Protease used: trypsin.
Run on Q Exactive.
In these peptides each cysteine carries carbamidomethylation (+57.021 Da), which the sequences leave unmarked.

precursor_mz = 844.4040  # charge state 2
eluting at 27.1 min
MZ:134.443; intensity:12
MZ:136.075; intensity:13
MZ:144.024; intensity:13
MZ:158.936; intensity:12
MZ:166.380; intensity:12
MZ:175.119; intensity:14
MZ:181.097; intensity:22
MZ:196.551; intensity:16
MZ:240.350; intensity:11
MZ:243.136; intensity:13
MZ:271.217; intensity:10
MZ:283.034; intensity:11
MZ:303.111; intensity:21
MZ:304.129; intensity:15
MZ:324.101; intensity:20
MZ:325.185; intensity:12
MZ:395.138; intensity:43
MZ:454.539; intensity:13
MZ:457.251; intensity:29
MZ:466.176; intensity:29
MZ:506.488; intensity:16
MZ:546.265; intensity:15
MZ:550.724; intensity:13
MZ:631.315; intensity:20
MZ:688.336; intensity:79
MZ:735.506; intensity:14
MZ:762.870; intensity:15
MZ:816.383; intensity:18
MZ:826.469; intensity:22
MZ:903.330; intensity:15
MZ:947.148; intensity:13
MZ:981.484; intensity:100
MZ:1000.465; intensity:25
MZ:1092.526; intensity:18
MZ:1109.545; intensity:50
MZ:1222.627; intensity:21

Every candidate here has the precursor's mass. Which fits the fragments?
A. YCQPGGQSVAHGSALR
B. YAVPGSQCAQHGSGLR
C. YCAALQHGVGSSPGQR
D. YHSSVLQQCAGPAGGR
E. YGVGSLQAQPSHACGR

Selected: C, YCAALQHGVGSSPGQR. Matching the b and y ions to the spectrum gives 3 for A, 2 for B, 12 for C, 3 for D and 2 for E.

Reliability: 0.99
Interpreted peaks:
981.484,y10
688.336,y7
1109.545,y11
395.138,b3
457.251,y4
466.176,b4
1000.465,b9
303.111,int. CAA
1222.627,y12
324.101,b2
631.315,y6
1092.526,y11-NH3
762.870,y15++
546.265,y11-H2O++
175.119,y1
136.075,immonium Y